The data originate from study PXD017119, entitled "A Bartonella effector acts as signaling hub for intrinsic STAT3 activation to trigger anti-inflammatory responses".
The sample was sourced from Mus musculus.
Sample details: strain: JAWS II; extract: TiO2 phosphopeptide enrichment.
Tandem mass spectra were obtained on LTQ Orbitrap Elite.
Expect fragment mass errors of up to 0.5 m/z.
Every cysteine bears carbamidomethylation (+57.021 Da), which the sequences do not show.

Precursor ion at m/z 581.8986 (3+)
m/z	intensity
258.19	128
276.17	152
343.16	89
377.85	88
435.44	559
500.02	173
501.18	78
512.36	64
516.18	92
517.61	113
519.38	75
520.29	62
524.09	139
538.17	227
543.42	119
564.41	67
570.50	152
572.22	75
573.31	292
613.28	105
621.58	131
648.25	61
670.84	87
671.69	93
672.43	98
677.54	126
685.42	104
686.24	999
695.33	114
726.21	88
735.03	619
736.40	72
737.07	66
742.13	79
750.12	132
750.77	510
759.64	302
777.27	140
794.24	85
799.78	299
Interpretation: RGEGERS(+79.97)DEENEEK (confident, 99%)
PTMs: phosphorylation on S7; Chemical formula: C63H103N22O34P; Monoisotopic mass: 1742.6745 Da; Precursor error: -0.3 ppm; Explained intensity: 63%; Bond coverage: 8 of 13; Precursor neutral mass: 1742.674 Da
Explained peaks:
686.24,b12-H3PO4(2+)
735.03,b12(2+)
435.44,b8-H3PO4(2+)
750.77,b13-H3PO4(2+)
799.78,b13(2+)
500.02,b9-H3PO4(2+)
276.17,y2
777.27,y6
621.58,b11-H3PO4(2+)
258.19,y2-H2O
613.28,b10(2+)
685.42,b6
343.16,b3
377.85,b7-H3PO4(2+)
794.24,y13(2+)
519.38,y4
564.41,b10-H3PO4(2+)
512.36,b5-NH3
648.25,y5